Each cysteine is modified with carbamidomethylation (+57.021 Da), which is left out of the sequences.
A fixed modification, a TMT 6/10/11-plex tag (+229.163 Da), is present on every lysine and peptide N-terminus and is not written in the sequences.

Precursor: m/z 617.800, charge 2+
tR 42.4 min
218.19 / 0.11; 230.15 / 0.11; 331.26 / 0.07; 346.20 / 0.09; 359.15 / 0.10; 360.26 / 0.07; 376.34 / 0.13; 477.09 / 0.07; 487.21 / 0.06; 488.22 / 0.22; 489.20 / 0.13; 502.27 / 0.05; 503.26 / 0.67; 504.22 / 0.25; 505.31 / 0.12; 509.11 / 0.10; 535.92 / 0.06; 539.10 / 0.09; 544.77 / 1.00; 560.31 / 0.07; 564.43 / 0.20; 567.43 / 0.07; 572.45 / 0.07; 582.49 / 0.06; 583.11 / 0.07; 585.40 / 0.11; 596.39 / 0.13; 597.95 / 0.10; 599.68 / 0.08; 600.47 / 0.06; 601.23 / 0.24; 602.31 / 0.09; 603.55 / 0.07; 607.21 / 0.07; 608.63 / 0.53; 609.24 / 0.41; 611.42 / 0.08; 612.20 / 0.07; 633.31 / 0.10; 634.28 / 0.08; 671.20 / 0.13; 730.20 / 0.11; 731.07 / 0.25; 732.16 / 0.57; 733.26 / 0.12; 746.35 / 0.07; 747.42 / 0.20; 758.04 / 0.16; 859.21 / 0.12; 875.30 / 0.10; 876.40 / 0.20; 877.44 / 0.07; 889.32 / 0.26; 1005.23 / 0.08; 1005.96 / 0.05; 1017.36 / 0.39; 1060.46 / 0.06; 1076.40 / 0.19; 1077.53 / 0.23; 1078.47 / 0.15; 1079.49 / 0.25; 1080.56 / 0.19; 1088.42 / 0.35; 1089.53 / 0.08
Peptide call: DSAPASMQAQ [very strong, 99%]
Modified residues: only the fixed ones; Theoretical neutral mass: 1233.5862 Da; Share of listed intensity explained: 35%; Cleavages seen: 6 of 9; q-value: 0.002; Measured neutral mass: 1233.585 Da; Order not shown by the fragments: D1-A3, P4-A5
Peak labels: 218.19 = y(2)+, 346.20 = y(3)+, 477.09 = y(4)+, 503.26 = b(3)+, 504.22 = b(3)+ M+1, 608.63 = prec-H2O++, 671.20 = b(5)+, 732.16 = y(7)+, 733.26 = y(7)+ M+1, 889.32 = b(7)+, 1017.36 = b(8)+, 1060.46 = a(9)+, 1088.42 = b(9)+, 1089.53 = b(9)+ M+1

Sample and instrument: The biological material was derived from Mus musculus. Enzymatic digestion was performed using trypsin. Ions fragmented via CID. Fragment masses are of low resolution, good to about 0.5 m/z.